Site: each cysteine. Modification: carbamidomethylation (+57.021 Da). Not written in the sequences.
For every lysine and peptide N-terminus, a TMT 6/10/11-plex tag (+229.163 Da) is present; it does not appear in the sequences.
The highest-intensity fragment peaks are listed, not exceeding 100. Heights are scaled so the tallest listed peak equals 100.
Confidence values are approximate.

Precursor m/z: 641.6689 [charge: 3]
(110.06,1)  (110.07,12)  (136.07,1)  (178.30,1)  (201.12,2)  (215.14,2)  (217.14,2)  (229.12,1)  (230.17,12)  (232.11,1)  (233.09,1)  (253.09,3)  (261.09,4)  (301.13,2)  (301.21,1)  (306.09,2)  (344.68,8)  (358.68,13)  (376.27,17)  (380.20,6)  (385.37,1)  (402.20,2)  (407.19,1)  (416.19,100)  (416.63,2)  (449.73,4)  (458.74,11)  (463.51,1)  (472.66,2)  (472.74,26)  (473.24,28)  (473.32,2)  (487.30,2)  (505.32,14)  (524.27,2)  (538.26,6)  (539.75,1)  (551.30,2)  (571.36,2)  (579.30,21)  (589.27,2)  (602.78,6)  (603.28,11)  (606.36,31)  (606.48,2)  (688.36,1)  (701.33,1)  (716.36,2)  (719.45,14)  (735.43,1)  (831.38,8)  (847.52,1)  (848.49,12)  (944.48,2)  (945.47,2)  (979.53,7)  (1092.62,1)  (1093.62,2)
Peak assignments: 376.27 = y_1, 505.32 = y_2, 606.36 = y_3, 719.45 = y_4, 848.49 = y_5, 979.53 = y_6, 1092.62 = y_7, 301.21 = b_1, 579.30 = b_3, 716.36 = b_4, 358.68 = b_4^2, 831.38 = b_5, 416.19 = b_5^2, 472.74 = b_6^2, 538.26 = b_7^2, 602.78 = b_8^2, 487.30 = y_2-H2O, 407.19 = b_5-H2O^2, 551.30 = a_3, 688.36 = a_4, 201.12 = internal DL-CO, 215.14 = internal IT, 229.12 = internal DL, 233.09 = internal ME-CO, 253.09 = internal HD, 261.09 = internal ME, 301.13 = internal YH, 110.07 = immonium H, 136.07 = immonium Y, 230.17 = tag ion, 473.24 = b_6^2 M+1
Assignment: ADYHDLMEITEK - almost certain
Modifications: only the fixed ones
Elemental formula: C79[13C]8H137N17[15N]2O27S
Precursor mass error: -0.6 ppm
Matched intensity: 83%
Neutral mass: 1921.985 Da
Order not shown by the fragments: D2-Y3

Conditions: The study covers Homo sapiens and Mus musculus. Enzyme: trypsin. Fragmentation used: HCD.